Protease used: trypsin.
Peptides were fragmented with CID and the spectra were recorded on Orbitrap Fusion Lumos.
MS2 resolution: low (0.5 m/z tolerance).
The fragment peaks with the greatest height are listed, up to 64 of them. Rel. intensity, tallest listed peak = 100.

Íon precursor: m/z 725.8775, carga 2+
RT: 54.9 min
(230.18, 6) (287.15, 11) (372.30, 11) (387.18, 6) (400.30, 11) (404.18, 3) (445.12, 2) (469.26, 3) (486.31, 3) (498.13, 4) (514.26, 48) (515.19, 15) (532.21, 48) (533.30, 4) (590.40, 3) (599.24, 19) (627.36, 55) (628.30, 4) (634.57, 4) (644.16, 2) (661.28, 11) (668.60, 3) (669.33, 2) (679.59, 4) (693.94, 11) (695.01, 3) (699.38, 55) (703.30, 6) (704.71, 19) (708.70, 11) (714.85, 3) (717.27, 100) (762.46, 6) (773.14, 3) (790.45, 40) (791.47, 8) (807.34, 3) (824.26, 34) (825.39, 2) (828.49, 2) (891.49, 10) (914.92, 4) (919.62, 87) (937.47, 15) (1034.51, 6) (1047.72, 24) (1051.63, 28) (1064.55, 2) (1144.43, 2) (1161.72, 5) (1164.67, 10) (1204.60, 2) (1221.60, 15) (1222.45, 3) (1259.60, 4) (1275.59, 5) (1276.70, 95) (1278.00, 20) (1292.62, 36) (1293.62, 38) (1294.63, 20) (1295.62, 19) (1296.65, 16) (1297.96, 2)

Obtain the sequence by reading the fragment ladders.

Precursor at m/z 725.8775 and 2+, hence neutral mass 1449.740 Da.

y-ion ladder, read starting at the C-terminus, from H2O plus a proton (19.018):
y? 404.18: +385.16 = an open gap
y? 532.21: +128.03 = Q
y? 661.28: +129.07 = E
y? 824.26: +162.98 = Y
y? 937.47: +113.21 = L/I
y? 1051.63: +114.16 = N
y? 1164.67: +113.04 = L/I
Last y -> MH+ (whole peptide): 286.08 = G with the terminal +229.16

b-ion ladder, read starting at the N-terminus, from a single proton (1.007):
b1 287.15: +286.14 = G with the terminal +229.16
b2 400.30: +113.15 = L/I
b3 514.26: +113.96 = N
b4 627.36: +113.10 = L/I
b5 790.45: +163.09 = Y
b6 919.62: +129.17 = E
b7 1047.72: +128.10 = Q
b8 1161.72: +114.00 = N
b9 1276.70: +114.98 = D
Difference between MH+ less water and the last b ion: 156.04 = R

We match the spectrum to (tmt)-GLNIYEQNDR, calculated mass 1449.741 Da. The mass differences alone cannot distinguish L from I.

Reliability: secure
Ions assigned: 717.27 prec-H2O^2, 1276.70 b9, 919.62 b6, 627.36 b4, 532.21 y4, 514.26 b3, 790.45 b5, 824.26 y6, 1051.63 y8, 1047.72 b7, 937.47 y7, 287.15 b1, 661.28 y5, 400.30 b2, 372.30 a2, 891.49 a6, 1164.67 y9, 791.47 b5 13C, 387.18 y3-NH3, 1034.51 y8-NH3, 762.46 a5, 1161.72 b8, 1259.60 b9-NH3, 628.30 b4 13C, 533.30 y4 13C, 486.31 a3, 469.26 y7^2, 807.34 y6-NH3, 404.18 y3, 825.39 y6 13C, 644.16 y5-NH3